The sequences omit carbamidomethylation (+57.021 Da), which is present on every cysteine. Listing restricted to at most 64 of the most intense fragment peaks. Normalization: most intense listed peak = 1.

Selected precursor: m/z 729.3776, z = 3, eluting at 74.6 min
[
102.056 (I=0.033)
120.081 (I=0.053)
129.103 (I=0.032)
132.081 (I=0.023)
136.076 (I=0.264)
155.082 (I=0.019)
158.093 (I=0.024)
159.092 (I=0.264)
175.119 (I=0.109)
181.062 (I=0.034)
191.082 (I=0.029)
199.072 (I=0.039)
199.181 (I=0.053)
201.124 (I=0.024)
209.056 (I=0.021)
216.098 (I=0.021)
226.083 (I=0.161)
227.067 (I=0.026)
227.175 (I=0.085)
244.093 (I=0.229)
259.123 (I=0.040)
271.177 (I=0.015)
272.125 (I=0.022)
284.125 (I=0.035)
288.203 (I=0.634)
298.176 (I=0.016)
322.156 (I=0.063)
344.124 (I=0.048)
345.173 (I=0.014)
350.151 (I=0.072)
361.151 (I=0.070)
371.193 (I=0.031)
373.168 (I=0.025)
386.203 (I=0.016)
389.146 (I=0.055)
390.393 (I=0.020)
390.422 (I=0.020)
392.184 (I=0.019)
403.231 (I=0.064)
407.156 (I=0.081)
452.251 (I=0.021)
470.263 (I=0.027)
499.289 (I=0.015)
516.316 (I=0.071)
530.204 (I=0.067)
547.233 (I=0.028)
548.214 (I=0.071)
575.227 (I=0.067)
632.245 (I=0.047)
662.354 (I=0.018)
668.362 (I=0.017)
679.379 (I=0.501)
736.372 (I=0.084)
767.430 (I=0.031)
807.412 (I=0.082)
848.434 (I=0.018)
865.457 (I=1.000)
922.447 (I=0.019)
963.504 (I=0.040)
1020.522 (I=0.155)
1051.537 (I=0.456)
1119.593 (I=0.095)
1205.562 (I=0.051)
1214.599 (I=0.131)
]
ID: QEIVPSLLTPGEWTSWNTK, probability 90%
Mods: none
Chemical formula: C100H152N24O31
Precursor error: +2.5 ppm
Share of listed intensity explained: 13%
Bond coverage: 6 of 18
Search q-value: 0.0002
Stretches of unproven order: Q1-I3, P5-L7, L8-T9, P10-E12, T14-K19
Fragment assignments:
ion	m/z
E immonium	102.056
y1-18	129.103
W immonium	159.092
y3-17	345.173
b3	371.193
b4-18	452.251
b4	470.263
y6	736.372
b7	767.430
y7	922.447
y18-18^2	1020.522
y10	1205.562
Probable second peptide in the scan: ENYWWYLDLR/2 at m/z 729.35, with y1 175.119, b2 244.093, y2 288.203, y3 403.231, b3 407.156, y4 516.316, y5 679.379, y6 865.457, y7 1051.537, y8 1214.599

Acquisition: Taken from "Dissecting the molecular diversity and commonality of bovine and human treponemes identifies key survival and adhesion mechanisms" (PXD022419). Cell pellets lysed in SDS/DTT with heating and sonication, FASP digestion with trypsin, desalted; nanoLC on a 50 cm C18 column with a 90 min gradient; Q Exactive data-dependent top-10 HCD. The sample: organism: Treponema phagedenis; material: cell pellet. The protease here was trypsin. Recorded on Q Exactive.